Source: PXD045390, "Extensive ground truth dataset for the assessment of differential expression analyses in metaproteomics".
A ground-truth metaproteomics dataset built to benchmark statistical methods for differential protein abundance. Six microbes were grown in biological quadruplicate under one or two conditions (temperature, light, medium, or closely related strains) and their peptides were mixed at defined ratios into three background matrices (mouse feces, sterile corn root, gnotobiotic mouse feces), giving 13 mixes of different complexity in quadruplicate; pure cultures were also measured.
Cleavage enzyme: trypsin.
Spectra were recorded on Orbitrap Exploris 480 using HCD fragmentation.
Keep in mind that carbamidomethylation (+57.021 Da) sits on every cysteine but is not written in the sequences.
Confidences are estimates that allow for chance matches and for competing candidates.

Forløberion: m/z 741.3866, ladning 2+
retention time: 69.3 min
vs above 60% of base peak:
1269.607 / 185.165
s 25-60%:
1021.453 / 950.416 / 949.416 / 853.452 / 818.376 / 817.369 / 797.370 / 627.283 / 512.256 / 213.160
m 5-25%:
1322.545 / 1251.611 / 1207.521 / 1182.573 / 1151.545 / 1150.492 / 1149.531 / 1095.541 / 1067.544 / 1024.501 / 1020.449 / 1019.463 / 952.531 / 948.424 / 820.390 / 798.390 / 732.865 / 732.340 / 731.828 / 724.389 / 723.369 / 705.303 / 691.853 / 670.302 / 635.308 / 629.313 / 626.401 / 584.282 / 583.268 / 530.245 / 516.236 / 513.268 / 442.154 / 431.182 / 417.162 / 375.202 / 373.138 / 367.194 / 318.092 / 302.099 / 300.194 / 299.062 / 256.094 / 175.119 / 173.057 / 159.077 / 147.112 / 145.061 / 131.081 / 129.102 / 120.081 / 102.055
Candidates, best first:
#1 VISDDVILDHAER | 0.99
Modified residues: none | Monoisotopic mass: 1480.7522 Da | Precursor mass error: +4.4 ppm | Cleavages seen: 10 of 12 | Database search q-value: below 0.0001 | Order taken from the database: A11-E12
Identified fragments: y1 +R at 175.119, y3 +AE at 375.202, y4 +H at 512.256, y5 +D at 627.283, y7 +IL at 853.452, y9 +DV at 1067.544, y10 +D at 1182.573, y11 +S at 1269.607, y11^2 at 635.308, y12^2 +I at 691.853, b2 +VI at 213.160, b3 +S at 300.194, b5 +DD at 530.245, b6 +V at 629.313, b7-H2O at 724.389, a2 at 185.165, parent-NH3^2 at 732.865, internal SDD at 318.092, internal SDDV at 417.162, Imm-E at 102.055